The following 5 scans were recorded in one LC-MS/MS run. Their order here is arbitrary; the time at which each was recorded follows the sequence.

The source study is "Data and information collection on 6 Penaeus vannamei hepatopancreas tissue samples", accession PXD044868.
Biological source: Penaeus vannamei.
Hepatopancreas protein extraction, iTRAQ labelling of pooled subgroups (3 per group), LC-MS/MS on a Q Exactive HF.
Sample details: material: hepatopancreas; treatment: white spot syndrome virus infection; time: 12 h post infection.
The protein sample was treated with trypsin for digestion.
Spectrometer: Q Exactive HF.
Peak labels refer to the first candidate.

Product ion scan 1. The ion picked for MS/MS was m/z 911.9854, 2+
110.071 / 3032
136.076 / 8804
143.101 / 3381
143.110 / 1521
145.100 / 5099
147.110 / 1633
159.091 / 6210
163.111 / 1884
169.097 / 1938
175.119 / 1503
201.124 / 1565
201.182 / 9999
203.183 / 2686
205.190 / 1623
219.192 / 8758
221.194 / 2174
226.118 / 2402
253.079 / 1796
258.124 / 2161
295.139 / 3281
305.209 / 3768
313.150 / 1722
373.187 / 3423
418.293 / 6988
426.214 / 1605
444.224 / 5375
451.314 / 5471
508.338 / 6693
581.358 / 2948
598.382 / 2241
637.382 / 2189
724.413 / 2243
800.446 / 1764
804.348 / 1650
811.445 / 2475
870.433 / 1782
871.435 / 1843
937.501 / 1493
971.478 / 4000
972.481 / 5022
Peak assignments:
m/z 159.091: imm. W
m/z 451.314: y1
m/z 444.224: b4
m/z 373.187: b3
m/z 110.071: imm. H
m/z 581.358: y2-NH3
m/z 598.382: y2
m/z 169.097: b2-H2O
m/z 800.446: y4
m/z 426.214: b4-H2O
m/z 937.501: y5
Potential peptides:
* SVWAVIETHSDFK(itraq8)	99%
RT: 46.2 min

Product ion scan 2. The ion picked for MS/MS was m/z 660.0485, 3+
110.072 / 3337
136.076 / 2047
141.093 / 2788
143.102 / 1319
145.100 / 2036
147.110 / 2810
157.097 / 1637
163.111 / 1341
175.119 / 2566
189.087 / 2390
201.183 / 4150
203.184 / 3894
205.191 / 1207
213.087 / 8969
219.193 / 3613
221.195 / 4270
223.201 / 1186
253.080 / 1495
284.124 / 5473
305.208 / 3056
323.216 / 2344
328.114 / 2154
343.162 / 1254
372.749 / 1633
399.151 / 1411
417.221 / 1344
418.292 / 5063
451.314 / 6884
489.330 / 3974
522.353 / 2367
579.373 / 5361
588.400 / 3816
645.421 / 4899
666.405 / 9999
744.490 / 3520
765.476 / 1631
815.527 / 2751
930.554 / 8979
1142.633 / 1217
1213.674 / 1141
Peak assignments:
m/z 666.405: y4
m/z 930.554: b7
m/z 213.087: int(DP)
m/z 451.314: y1
m/z 284.124: int(ADP)
m/z 579.373: y3
m/z 418.292: b1
m/z 645.421: b4
m/z 489.330: b2
m/z 588.400: b3
m/z 744.490: b5
m/z 815.527: b6
m/z 522.353: y2
m/z 328.114: int(DPD)
m/z 157.097: int(VG)
m/z 765.476: y5
m/z 399.151: int(ADPD)
m/z 343.162: int(GVAD)
m/z 1142.633: b9
m/z 1213.674: b10
Potential peptides:
* (itraq8)-LAVGVADPDAVSGAK(itraq8)	99%
RT: 37.4 min

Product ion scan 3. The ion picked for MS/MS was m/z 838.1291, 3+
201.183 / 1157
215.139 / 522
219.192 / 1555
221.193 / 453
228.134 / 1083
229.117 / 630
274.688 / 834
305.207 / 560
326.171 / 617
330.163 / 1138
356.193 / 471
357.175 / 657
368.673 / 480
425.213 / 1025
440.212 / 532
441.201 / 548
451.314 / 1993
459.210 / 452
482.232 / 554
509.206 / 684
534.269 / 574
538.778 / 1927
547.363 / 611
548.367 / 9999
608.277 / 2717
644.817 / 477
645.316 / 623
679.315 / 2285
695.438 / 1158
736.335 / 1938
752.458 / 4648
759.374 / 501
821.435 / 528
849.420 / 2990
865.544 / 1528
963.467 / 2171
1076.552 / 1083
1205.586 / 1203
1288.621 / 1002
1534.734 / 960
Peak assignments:
m/z 548.367: y2
m/z 752.458: y4
m/z 849.420: b9
m/z 608.277: b6
m/z 679.315: b7
m/z 963.467: b10
m/z 451.314: y1
m/z 736.335: b8
m/z 538.778: b11(2+)
m/z 865.544: y5
m/z 1205.586: b12
m/z 695.438: y3
m/z 330.163: int(TID)
m/z 228.134: int(IN)
m/z 1076.552: b11
m/z 425.213: b9(2+)
m/z 1288.621: b13-H2O
m/z 1534.734: b15
m/z 274.688: y2(2+)
m/z 509.206: b5
m/z 357.175: int(NLE)
m/z 229.117: int(ID)
m/z 645.316: b13-NH3(2+)
m/z 482.232: b10(2+)
m/z 215.139: int(TI)
m/z 759.374: b15-NH3(2+)
m/z 368.673: b8(2+)
m/z 644.817: b13-H2O(2+)
m/z 356.193: int(AGIN)
m/z 459.210: int(ETID)
Potential peptides:
* HGQDAVAGINLETIDILGFPK(itraq8)	99%
RT: 54.8 min

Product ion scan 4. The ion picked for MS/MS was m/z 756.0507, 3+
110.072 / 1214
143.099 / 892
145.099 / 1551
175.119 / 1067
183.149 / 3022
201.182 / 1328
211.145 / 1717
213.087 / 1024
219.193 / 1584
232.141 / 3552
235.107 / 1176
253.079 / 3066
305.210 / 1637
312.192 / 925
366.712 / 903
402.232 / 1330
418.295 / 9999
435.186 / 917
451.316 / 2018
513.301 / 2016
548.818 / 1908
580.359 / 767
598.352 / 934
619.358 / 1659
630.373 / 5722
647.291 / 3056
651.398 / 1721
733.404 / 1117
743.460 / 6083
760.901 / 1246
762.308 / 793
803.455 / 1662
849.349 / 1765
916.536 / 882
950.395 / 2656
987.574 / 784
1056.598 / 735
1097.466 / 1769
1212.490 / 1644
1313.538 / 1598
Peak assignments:
m/z 418.295: b1
m/z 743.460: b4
m/z 630.373: b3
m/z 232.141: y2
m/z 647.291: y5
m/z 183.149: int(LP-CO)
m/z 950.395: y8
m/z 1097.466: y9
m/z 849.349: y7
m/z 211.145: int(LP)
m/z 1212.490: y10
m/z 305.210: whole tag
m/z 1313.538: y11
m/z 175.119: y1
m/z 213.087: int(PD)
m/z 312.192: int(PIT)
m/z 762.308: y6
Potential peptides:
* (itraq8)-LPDLPITN(deam)FTSDWNDGR	98%
RT: 54.8 min

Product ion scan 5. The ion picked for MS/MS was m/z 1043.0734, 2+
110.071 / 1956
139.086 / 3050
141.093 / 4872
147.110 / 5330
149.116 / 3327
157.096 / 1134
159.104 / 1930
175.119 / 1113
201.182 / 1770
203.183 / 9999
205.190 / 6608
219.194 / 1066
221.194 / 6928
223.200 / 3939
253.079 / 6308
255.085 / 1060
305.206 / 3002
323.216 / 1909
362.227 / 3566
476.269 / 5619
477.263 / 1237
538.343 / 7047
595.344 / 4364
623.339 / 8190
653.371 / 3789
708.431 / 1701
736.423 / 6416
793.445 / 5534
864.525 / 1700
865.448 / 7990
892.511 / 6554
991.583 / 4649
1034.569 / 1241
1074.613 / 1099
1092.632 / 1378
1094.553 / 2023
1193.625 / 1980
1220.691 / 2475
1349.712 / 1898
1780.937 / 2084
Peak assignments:
m/z 623.339: b3
m/z 865.448: y5
m/z 538.343: y2
m/z 892.511: b6
m/z 736.423: b4
m/z 476.269: b2
m/z 793.445: b5
m/z 991.583: b7
m/z 595.344: a3
m/z 653.371: y3
m/z 362.227: b1
m/z 1220.691: b9
m/z 1094.553: y7
m/z 1193.625: y8
m/z 1349.712: y10
m/z 708.431: a4
m/z 1092.632: b8
m/z 157.096: int(GV)
m/z 1074.613: b8-H2O
Potential peptides:
* (itraq8)-GNFIGVVTQPDDK(itraq8)S	99%
RT: 39.6 min